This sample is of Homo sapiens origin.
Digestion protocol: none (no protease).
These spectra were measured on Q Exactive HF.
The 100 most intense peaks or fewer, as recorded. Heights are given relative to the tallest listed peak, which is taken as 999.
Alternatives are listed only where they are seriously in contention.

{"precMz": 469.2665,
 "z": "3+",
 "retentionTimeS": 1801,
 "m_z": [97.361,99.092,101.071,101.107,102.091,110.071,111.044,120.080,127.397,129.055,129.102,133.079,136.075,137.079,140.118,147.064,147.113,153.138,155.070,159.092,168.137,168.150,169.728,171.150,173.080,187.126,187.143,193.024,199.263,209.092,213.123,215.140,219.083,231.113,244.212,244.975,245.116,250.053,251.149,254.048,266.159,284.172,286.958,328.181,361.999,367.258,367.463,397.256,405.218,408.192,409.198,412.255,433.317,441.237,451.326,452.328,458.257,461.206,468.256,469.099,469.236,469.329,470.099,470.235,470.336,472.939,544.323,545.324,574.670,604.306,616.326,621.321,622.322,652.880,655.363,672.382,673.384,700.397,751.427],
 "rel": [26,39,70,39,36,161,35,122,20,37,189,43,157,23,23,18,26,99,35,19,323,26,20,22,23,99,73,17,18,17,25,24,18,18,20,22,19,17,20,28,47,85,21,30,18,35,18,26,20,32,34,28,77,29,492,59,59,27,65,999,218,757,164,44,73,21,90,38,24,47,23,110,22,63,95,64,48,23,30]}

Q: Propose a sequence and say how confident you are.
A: KTIDYIQFLHK
How sure: 0.99

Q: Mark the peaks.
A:
- 147.113: y1
- 284.172: y2
- 397.256: y3
- 544.323: y4
- 672.382: y5
- 458.257: b4
- 621.321: b5
- 129.102: y1-H2O
- 266.159: y2-H2O
- 328.181: y5-NH3^2+
- 213.123: b2-NH3
- 441.237: b4-NH3
- 101.107: a1
- 101.071: Q immonium
- 110.071: H immonium
- 120.080: F immonium
- 136.075: Y immonium
- 137.079: Y immonium 13C
- 545.324: y4 13C
- 622.322: b5 13C
- 673.384: y5 13C